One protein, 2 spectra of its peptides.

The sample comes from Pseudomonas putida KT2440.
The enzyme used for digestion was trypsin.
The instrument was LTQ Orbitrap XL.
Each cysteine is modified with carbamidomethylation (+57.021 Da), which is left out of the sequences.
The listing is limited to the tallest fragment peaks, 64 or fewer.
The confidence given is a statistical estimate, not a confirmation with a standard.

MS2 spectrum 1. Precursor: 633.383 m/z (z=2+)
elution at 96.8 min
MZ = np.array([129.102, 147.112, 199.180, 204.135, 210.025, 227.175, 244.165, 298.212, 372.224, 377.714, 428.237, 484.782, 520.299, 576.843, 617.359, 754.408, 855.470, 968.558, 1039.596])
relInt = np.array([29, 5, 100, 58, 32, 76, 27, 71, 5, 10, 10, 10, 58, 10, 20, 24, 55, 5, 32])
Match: LLAITHGVSAVGK
Confidence in the match: 0.99
Not ruled out: -
Ion assignments: y1 at 147.11, y2 at 204.14, y7 at 617.36, y8 at 754.41, y8^2 at 377.71, y9 at 855.47, y9^2 at 428.24, y10 at 968.56, y10^2 at 484.78, y11 at 1039.60, y11^2 at 520.30, y12^2 at 576.84, b2 at 227.18, b3 at 298.21, y1-H2O at 129.10, a2 at 199.18

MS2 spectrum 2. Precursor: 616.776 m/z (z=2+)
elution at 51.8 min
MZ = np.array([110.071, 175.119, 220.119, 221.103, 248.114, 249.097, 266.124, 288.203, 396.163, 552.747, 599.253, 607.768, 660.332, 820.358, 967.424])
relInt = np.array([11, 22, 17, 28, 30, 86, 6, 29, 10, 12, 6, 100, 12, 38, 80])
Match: QHFCNEELR
Confidence in the match: 0.99
Not ruled out: -
Ion assignments: y1 at 175.12, y2 at 288.20, y5 at 660.33, y6 at 820.36, y7 at 967.42, y8^2 at 552.75, b2 at 266.12, b2-H2O at 248.11, b2-NH3 at 249.10, b3-NH3 at 396.16, p-H2O^2 at 607.77, H immonium at 110.07

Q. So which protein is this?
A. Aminoglycoside phosphotransferase domain-containing protein (PP_4684, Q88DY4).

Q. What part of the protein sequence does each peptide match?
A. QHFCNEELR (60-68), LLAITHGVSAVGK (337-349).

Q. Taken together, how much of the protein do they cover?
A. 4%, that is 22 of 520 residues.